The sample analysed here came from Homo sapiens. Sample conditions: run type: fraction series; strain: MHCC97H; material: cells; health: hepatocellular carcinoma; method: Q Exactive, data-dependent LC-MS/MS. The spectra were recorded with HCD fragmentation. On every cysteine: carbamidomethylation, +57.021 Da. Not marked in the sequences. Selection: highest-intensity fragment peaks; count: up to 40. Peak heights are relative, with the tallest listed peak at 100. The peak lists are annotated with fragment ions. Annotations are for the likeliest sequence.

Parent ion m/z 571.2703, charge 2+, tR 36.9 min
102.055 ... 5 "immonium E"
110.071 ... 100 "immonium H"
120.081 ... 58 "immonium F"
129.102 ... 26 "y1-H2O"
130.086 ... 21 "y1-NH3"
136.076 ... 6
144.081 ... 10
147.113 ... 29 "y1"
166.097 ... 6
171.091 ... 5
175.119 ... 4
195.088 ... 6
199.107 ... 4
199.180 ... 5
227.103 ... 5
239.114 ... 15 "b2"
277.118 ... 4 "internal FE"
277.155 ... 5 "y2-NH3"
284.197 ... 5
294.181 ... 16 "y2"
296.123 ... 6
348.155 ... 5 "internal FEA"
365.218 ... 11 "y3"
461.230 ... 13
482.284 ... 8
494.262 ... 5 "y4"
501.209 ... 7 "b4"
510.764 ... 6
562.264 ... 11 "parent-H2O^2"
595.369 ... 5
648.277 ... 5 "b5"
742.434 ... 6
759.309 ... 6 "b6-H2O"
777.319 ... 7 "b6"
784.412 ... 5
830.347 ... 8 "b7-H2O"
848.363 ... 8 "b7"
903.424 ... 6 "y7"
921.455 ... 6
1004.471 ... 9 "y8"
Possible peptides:
  HTDFFEAFK: 99%
Bonds covered: 7 of 8 | Protein: COP9 signalosome complex subunit 2 (COPS2, P61201) | Protein's organism: Homo sapiens